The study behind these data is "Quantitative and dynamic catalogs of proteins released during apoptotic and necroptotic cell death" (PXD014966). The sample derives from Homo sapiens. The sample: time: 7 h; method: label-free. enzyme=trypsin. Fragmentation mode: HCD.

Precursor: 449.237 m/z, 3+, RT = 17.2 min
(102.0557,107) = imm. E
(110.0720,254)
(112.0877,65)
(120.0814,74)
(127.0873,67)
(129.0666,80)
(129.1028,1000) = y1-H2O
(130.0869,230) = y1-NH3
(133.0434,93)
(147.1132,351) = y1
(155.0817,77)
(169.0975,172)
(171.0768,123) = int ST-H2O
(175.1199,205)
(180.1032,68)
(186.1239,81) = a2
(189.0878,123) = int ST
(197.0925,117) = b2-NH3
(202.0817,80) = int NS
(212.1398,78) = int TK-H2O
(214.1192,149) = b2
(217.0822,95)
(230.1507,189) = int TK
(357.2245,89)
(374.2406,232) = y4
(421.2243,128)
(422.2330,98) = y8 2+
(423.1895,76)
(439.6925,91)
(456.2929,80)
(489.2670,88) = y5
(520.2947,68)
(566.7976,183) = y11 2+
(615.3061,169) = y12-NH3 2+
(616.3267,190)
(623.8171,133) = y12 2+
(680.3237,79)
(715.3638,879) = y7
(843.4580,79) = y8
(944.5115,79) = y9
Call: VNSTTKPEDGGLK (confidence 99%)
Calculated monoisotopic mass: 1344.6885 Da | Share of listed intensity explained: 69% | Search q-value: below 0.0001 | From protein: DDB1- and CUL4-associated factor 1 (DCAF1, Q9Y4B6) | Location: 253-265 | Species: Homo sapiens | Measured neutral mass: 1344.689 Da | Order taken from the database: S3-T4, P7-E8, G10-L12